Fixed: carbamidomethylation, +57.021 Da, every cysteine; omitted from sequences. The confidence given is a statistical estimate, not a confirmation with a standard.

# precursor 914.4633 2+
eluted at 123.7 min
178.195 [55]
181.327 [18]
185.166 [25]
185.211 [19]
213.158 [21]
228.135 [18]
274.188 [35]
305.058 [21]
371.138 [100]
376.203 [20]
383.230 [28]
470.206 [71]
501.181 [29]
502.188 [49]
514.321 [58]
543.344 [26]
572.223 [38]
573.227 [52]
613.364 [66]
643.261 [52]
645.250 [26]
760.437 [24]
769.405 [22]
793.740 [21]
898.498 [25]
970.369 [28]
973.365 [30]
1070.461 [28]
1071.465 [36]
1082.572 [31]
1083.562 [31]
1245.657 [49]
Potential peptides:
#1 [-17.0265]-QMQVLYGQHFPIEVR | 99%
Molecular formula: C84H126N22O22S; Calculated monoisotopic mass: 1826.9138 Da; Explained intensity: 33%; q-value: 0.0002; From protein: Signal transducer and activator of transcription 5A (STAT5A, P42229); Protein positions: 17-31; Residues whose order the peaks leave open: Q1-Q3, G7-H9, P11-E13, V14-R15
Marked peaks: 371.138 is b3, 470.206 is b4, 613.364 is y5, 1245.657 is y10, 274.188 is y2, 1082.572 is y9, 760.437 is y6

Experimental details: The sample under study is from Homo sapiens. Protease used: trypsin. The spectra were recorded on Orbitrap Fusion Lumos.